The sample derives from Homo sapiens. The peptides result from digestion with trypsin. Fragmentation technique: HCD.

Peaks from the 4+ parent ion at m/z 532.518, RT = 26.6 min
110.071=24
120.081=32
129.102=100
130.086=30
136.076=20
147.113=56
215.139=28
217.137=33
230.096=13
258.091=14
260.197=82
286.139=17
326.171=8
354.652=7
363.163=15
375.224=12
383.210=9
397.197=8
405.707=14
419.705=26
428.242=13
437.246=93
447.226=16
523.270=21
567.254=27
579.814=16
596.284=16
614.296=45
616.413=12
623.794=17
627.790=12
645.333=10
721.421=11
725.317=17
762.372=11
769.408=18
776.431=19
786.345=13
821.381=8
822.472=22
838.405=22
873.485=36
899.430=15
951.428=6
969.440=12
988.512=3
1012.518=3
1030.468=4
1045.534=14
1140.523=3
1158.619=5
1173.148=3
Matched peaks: 110.071 is H immonium | 129.102 is y1-H2O | 130.086 is y1-NH3 | 147.113 is y1 | 230.096 is internal PC(+57.02)-CO | 258.091 is internal PC(+57.02) | 260.197 is y2 | 286.139 is internal LGD | 354.652 is b6-NH3²⁺ | 363.163 is b6²⁺ | 375.224 is y3 | 419.705 is b7²⁺ | 428.242 is y7-H2O²⁺ | 437.246 is y7²⁺ | 523.270 is y9²⁺ | 579.814 is y10²⁺ | 596.284 is b5 | 614.296 is internal PC(+57.02)LKD | 627.790 is b11²⁺ | 645.333 is y11²⁺ | 725.317 is b6 | 776.431 is y6 | 821.381 is b7-NH3 | 838.405 is b7 | 873.485 is y7 | 951.428 is b8-H2O | 969.440 is b8 | 988.512 is y8 | 1045.534 is y9 | 1158.619 is y10
Top candidate: NSKHEELMLGDPC(+57.02)LKDLK, probability 0.99
Modifications: carbamidomethylation on C13
Calculated mass: 2126.0500 Da
Bonds covered: 11 of 17
Taxon: Homo sapiens